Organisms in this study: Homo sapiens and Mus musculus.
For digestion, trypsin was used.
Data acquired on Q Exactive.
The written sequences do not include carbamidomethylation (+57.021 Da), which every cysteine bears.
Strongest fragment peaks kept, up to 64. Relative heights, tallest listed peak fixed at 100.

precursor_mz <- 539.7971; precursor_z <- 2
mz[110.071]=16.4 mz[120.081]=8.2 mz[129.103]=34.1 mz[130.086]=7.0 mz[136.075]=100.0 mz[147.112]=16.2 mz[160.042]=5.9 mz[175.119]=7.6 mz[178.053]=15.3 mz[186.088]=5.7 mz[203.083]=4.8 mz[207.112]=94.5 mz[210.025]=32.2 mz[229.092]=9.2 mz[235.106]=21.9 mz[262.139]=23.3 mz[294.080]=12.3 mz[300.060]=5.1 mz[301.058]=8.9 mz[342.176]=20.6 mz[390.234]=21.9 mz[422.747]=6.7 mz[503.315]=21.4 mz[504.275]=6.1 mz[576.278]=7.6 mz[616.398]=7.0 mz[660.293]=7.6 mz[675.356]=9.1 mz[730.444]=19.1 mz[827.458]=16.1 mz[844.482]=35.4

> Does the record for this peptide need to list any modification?
Negative.

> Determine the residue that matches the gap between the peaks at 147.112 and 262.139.
Here the gap is 115.027, a match for aspartate (D) with its residue mass of 115.027.

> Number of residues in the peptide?
It contains 9 residues.

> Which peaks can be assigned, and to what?
- 147.11: y1 +K
- 262.14: y2 +D
- 390.23: y3 +K
- 503.32: y4 +I
- 616.40: y5 +L
- 730.44: y6 +N
- 844.48: y7 +N
- 422.75: y7(2+)
- 504.28: y8(2+) +Y
- 235.11: b2 +AY
- 576.28: b5 +NNL
- 129.10: y1-H2O
- 130.09: y1-NH3
- 827.46: y7-NH3
- 207.11: a2
- 229.09: internal NN
- 342.18: internal NNL
- 136.08: immonium Y

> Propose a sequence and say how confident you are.
AYNNLIKDK
Est. probability: 99%